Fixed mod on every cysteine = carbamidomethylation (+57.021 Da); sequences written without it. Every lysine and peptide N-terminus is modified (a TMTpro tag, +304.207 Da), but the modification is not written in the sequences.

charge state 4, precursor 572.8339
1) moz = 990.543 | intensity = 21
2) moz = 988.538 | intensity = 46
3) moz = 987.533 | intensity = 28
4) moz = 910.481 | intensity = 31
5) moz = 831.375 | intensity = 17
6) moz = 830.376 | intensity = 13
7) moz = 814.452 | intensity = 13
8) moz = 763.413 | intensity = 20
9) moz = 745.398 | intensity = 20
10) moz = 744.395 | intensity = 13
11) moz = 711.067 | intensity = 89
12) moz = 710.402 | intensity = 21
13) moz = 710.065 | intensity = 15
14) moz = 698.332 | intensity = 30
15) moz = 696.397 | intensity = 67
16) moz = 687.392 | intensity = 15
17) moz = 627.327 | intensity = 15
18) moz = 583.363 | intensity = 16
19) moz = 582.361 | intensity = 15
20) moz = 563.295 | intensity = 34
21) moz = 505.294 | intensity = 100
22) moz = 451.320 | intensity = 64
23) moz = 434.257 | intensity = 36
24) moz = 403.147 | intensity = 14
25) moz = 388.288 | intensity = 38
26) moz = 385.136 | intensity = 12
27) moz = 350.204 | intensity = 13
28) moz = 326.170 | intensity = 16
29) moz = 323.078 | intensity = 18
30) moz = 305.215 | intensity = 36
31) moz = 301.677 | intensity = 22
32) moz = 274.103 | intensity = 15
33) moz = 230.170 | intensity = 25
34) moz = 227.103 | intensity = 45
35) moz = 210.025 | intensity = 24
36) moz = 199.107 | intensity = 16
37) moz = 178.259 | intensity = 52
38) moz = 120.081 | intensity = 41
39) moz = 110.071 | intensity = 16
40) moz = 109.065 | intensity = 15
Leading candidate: EAPPMEKPEVVK + a sodium ion in place of a proton (+21.982 Da) (site open) (0.40)
Ions assigned: tag ion = 305.215, b1 = 434.257, y1 = 451.320, b2 = 505.294, b7-H2O++ = 687.392, b7++ = 696.397, b11-H2O++ = 910.481

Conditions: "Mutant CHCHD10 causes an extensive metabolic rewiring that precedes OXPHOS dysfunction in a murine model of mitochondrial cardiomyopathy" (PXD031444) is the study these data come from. The sample analysed here came from Mus musculus. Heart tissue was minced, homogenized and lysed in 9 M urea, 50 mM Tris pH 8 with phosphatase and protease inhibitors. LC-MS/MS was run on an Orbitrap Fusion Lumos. Sample details: material: heart. The digestion used trypsin. The measurements used Orbitrap Fusion Lumos as the mass spectrometer and HCD for fragmentation.